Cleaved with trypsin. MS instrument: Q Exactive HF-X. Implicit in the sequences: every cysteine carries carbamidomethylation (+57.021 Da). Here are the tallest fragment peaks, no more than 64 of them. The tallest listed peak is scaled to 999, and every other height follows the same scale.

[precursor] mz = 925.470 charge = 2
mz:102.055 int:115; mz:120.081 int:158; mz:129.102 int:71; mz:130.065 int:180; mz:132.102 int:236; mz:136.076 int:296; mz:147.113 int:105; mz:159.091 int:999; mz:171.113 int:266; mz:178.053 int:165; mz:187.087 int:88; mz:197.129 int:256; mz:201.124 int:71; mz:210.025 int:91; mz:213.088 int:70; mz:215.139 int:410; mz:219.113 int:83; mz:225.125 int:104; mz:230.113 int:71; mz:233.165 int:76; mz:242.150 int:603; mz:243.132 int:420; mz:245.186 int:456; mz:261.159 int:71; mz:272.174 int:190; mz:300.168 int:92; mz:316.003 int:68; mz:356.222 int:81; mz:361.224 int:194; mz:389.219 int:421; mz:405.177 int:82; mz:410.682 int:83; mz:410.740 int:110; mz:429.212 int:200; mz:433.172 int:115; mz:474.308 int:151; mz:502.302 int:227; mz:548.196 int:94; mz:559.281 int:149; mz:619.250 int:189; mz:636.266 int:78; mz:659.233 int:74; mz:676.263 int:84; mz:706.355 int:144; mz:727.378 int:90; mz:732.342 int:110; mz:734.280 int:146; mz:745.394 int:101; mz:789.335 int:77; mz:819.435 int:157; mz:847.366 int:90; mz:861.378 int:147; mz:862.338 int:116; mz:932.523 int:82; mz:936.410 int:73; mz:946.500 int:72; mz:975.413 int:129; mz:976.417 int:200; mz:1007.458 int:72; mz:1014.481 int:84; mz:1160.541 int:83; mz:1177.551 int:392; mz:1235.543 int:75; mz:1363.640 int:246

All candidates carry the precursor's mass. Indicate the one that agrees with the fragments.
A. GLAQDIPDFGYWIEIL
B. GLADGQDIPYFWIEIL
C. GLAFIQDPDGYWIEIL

Which one? C, GLAFIQDPDGYWIEIL. Tally of matched b and y ions: 7 for A, 6 for B and 10 for C.

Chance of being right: 99%
Identified fragments:
| m/z | ion |
|---|---|
| 132.102 | y1 |
| 245.186 | y2 |
| 171.113 | b2 |
| 242.150 | b3 |
| 389.219 | b4 |
| 502.302 | b5 |
| 745.394 | b7 |
| 1014.481 | b10 |
| 1177.551 | b11 |
| 1363.640 | b12 |
| 356.222 | y3-H2O |
| 727.378 | b7-H2O |
| 361.224 | a4 |
| 474.308 | a5 |
| 213.088 | DP internal |
| 215.139 | IE-CO internal |
| 219.113 | AF internal |
| 225.125 | IE-H2O internal |
| 233.165 | FI-CO internal |
| 243.132 | IE internal |
| 261.159 | FI internal |
| 272.174 | WI-CO internal |
| 300.168 | WI internal |
| 429.212 | WIE internal |
| 433.172 | PDGY internal |
| 619.250 | PDGYW internal |
| 102.055 | E immonium |
| 120.081 | F immonium |
| 136.076 | Y immonium |
| 159.091 | W immonium |